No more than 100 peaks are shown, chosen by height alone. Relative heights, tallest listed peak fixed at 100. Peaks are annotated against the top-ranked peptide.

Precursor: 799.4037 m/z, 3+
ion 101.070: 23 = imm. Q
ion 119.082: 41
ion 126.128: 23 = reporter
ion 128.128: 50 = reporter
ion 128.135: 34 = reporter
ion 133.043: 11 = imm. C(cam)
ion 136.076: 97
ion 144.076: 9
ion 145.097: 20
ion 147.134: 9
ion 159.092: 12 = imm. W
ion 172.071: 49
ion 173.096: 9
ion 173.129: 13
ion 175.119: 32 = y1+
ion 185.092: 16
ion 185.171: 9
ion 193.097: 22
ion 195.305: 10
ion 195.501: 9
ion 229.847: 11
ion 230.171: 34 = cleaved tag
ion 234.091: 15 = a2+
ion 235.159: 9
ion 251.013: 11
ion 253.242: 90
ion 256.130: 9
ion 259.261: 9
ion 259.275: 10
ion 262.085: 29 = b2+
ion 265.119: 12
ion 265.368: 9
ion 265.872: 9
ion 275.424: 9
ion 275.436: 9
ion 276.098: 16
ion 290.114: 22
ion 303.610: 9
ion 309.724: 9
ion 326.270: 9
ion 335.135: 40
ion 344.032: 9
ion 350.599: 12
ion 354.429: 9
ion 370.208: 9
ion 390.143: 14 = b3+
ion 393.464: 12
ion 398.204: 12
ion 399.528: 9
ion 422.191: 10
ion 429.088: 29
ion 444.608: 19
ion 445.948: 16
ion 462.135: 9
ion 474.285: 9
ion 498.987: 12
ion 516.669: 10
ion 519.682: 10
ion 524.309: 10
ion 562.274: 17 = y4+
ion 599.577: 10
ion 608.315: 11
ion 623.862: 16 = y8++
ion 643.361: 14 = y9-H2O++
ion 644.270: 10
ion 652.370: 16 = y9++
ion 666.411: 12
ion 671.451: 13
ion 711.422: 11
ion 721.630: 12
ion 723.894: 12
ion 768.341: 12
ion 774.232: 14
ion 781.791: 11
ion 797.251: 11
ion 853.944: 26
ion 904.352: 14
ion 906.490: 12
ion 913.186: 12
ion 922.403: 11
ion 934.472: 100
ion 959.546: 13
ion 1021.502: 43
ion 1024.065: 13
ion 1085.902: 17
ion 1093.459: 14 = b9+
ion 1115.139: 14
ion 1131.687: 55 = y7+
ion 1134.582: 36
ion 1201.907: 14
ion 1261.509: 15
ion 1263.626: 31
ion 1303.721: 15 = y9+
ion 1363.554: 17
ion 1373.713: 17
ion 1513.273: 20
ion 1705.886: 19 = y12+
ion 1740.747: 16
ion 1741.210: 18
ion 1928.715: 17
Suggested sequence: TC(+57.02)QTTVSWEGDK(+229.16)LVC(+57.02)VQR (confidence 0.80); or anything else (confidence 0.20)
Observed mass: 2395.189 Da

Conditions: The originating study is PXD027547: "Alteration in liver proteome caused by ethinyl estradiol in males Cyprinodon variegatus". The sample material stems from Cyprinodon variegatus. Experimental condition: run type: fraction series; material: liver; sex: male; TMT mix: 5 ethinyl estradiol 100 ng/L pools and 5 solvent control (DMSO) pools; time: 7 days exposure. The proteins underwent trypsin digestion. Data were collected on LTQ Orbitrap Elite.